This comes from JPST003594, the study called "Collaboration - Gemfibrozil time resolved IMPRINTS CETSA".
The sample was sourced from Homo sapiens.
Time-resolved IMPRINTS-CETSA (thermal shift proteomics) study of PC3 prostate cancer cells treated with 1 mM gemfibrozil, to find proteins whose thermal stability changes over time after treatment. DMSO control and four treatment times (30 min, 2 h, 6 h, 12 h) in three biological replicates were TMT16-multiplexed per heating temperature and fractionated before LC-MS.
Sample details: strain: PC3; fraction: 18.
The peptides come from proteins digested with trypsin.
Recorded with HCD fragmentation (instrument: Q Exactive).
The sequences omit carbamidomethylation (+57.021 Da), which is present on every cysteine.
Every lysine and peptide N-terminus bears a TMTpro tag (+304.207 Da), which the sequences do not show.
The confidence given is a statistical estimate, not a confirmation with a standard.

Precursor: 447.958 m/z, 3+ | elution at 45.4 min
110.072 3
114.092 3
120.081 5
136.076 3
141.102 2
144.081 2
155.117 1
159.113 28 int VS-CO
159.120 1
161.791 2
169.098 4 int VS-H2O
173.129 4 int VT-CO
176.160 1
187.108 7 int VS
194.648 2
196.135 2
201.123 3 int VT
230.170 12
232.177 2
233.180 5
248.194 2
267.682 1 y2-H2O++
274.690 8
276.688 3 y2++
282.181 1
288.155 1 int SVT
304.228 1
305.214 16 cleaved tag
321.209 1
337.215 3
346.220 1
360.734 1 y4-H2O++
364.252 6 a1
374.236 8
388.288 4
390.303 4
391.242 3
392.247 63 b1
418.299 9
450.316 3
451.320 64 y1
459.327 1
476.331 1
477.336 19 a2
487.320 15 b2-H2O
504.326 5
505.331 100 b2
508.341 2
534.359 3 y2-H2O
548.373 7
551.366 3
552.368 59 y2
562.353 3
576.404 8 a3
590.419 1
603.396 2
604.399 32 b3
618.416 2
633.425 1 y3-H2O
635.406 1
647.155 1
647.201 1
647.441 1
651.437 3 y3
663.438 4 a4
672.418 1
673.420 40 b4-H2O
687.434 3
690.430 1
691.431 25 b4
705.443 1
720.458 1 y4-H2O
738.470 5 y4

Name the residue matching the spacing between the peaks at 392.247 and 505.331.
The gap amounts to 113.084; the matching residue is leucine or isoleucine (L/I) at residue mass 113.084.

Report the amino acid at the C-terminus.
Lysine, symbol K.

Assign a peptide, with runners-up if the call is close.
SLVSVTK
Confidence in the match: very strong, 99%
Next best: n/a

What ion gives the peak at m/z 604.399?
Peak m/z 604.399 -> b3: the first 3 residues (SLV), charge 1+.

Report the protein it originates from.
Heat shock protein HSP 90-beta (HSP90AB1, P08238), residues 532 to 538 (other genes whose proteins hold it: 2).

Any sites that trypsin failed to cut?
None present.

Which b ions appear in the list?
b1, b2, b3 and b4.